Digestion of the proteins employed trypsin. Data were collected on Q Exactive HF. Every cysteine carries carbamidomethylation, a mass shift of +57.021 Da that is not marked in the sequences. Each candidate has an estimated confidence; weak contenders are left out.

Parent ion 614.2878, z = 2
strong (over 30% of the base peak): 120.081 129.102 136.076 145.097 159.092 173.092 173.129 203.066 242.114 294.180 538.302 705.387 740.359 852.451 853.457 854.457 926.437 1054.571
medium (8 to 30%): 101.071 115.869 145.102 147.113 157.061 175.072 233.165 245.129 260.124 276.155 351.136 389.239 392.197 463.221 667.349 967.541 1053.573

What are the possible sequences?
1) SDVWSDPFFK | 0.99

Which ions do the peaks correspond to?
mz,ion
147.11,y1
294.18,y2
538.30,y4
740.36,y6
926.44,y7
203.07,b2
129.10,y1-H2O
175.07,a2
392.20,internal PFF
120.08,Imm-F
159.09,Imm-W

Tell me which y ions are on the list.
y1, y2, y4, y6 and y7.